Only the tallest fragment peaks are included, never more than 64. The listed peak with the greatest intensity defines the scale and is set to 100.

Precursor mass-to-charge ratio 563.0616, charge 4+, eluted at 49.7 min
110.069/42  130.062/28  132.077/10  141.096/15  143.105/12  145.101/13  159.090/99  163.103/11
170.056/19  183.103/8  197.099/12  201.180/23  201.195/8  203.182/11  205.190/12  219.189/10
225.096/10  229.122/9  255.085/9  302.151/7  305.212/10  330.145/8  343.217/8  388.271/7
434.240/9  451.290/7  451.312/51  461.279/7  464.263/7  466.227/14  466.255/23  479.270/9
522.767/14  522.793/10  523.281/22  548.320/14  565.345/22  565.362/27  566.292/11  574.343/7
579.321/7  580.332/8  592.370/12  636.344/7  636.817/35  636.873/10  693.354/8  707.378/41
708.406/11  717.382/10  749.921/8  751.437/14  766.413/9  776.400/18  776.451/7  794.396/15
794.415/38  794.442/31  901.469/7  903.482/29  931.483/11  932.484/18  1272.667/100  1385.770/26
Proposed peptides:
1) (itraq8)-SSLDSHLLDLLWNK(itraq8), probability 99%
Molecular formula: C88[13C]14H165N25[15N]2O29
Theoretical neutral mass: 2248.2677 Da
Mass error: -22.4 ppm
Share of listed intensity explained: 61%
Neutral mass: 2248.217 Da
Residues whose order the peaks leave open: S1-S2
What each peak is: 110.069 -> immonium H, 159.090 -> immonium W, 197.099 -> internal SH-CO, 225.096 -> internal SH, 229.122 -> internal LD, 305.212 -> whole tag, 451.290 -> a2+, 451.312 -> y1+, 461.279 -> b2-H2O+, 466.255 -> b6++, 479.270 -> b2+, 522.793 -> b7++, 548.320 -> y2-NH3+, 565.362 -> y2+, 574.343 -> b3-H2O+, 579.321 -> b8++, 592.370 -> b3+, 636.817 -> b9++, 693.354 -> b10++, 707.378 -> b4+, 749.921 -> b11++, 751.437 -> y3+, 766.413 -> a5+, 776.400 -> b5-H2O+, 794.415 -> b5+, 903.482 -> a6+, 931.483 -> b6+, 1272.667 -> b9+, 1385.770 -> b10+

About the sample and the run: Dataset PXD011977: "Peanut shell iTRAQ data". The analysed material came from Arachis hypogaea. Recorded for this sample: run type: fraction series; material: shell; extract: high-pH reversed-phase peptide fraction; itraq channels: mixed treatment conditions. Cleavage enzyme: trypsin. Data acquired on TripleTOF 5600.